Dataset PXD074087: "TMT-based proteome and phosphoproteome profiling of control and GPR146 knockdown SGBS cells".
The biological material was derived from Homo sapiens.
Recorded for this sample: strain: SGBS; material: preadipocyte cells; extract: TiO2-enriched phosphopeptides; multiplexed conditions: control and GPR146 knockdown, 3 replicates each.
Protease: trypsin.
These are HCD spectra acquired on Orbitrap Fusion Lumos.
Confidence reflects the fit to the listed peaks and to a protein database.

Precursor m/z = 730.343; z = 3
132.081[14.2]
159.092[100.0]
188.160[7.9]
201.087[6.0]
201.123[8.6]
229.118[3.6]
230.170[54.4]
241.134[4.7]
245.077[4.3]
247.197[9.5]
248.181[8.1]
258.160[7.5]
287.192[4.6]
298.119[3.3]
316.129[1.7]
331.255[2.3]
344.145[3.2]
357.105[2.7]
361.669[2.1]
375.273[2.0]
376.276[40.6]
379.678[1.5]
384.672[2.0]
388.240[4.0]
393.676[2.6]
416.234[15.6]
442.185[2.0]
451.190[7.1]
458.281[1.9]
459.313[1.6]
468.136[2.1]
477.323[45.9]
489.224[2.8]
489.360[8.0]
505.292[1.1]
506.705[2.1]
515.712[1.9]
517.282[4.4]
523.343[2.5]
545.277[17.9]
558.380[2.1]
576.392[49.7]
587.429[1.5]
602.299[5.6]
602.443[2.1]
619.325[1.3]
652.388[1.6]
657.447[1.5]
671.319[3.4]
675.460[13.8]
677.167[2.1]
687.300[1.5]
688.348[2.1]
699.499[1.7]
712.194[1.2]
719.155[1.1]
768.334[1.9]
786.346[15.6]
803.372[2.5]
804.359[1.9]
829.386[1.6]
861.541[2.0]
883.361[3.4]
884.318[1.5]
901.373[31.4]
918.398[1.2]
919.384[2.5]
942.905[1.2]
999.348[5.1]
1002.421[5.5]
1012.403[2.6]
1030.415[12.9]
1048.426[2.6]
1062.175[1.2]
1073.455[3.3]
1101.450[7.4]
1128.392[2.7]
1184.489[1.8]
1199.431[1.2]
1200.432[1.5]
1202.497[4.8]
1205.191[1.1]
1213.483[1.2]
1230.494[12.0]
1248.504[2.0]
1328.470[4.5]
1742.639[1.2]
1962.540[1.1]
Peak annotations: 376.276 [y1 +K(+229.16)], 477.323 [y2 +T], 576.392 [y3 +V], 675.460 [y4 +V], 861.541 [y5 +W], 287.192 [b1 +(+229.16)-G], 416.234 [b2 +E], 545.277 [b3 +E], 602.299 [b4 +G], 884.318 [b6 +S(+79.97)D], 999.348 [b7 +D], 1128.392 [b8 +E], 1199.431 [b9 +A], 1328.470 [b10 +E], 459.313 [y2-H2O], 558.380 [y3-H2O], 657.447 [y4-H2O], 942.905 [y14-H2O^2], 671.319 [b5-H3PO4], 786.346 [b6-H3PO4], 901.373 [b7-H3PO4], 1030.415 [b8-H3PO4], 1101.450 [b9-H3PO4], 1230.494 [b10-H3PO4], 388.240 [a2], 517.282 [a3], 201.087 [internal-EA], 201.123 [internal-VT], 245.077 [internal-DE], 298.119 [internal-EW-H2O], 316.129 [internal-EW], 159.092 [imm W], 230.170 [whole tag], 1200.432 [b9 iso1]
Peptide: (+229.16)-GEEGS(+79.97)DDEAEWVVTK(+229.16)
Assignment confidence: 99%
Calculated monoisotopic mass: 2187.9979 Da | Intensity explained: 75% | Cleavages seen: 13 of 14 | Source protein: EH domain-containing protein 2 (EHD2, Q9NZN4) | Species: Homo sapiens | Measured neutral mass: 2188.007 Da